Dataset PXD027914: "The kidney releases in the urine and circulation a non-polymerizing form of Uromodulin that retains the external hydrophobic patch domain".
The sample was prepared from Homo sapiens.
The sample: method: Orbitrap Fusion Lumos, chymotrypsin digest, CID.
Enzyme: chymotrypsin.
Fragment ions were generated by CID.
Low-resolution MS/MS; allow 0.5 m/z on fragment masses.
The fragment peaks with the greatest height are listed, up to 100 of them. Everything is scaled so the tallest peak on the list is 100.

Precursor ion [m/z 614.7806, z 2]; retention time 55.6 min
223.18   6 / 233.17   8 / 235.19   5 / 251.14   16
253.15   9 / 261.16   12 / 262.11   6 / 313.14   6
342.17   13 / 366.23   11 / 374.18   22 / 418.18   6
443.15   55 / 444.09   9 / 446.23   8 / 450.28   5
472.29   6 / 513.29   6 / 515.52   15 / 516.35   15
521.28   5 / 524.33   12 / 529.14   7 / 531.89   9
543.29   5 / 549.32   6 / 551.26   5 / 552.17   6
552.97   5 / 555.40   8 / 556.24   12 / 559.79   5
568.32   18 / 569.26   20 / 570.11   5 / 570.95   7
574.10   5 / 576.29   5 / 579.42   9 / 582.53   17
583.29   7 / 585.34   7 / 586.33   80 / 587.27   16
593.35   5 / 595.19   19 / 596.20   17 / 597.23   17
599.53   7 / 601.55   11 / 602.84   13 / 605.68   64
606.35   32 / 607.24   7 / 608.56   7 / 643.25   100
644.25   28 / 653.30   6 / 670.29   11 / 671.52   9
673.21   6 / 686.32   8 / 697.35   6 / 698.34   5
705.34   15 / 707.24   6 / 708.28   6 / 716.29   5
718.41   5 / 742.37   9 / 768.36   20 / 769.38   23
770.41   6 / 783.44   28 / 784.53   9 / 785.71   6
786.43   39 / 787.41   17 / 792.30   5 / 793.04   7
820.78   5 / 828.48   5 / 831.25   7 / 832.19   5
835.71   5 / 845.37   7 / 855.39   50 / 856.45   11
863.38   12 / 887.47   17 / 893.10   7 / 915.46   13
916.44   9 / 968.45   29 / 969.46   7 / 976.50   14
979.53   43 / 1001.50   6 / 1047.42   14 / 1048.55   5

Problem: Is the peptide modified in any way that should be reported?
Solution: Yes, record carbamidomethylation on C10.

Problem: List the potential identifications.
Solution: VEGNSVSITC(cam)Y
Estimated confidence: 99%

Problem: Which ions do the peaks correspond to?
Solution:
* 643.25 = y5
* 586.33 = b6
* 605.68 = precursor-18^2
* 443.15 = y3
* 786.43 = b8
* 644.25 = y5 M+1
* 769.38 = b8-17
* 768.36 = b8-18
* 569.26 = b6-17
* 568.32 = b6-18
* 787.41 = b8 M+1
* 887.47 = b9
* 587.27 = b6 M+1
* 1047.42 = b10
* 342.17 = y2
* 556.24 = y4
* 444.09 = y3 M+1
* 742.37 = y6
* 770.41 = b8-17 M+1
* 1048.55 = b10 M+1
* 570.11 = b6-17 M+1

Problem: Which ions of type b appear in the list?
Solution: b6, b8, b9 and b10.

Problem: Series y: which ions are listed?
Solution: y2, y3, y4, y5 and y6.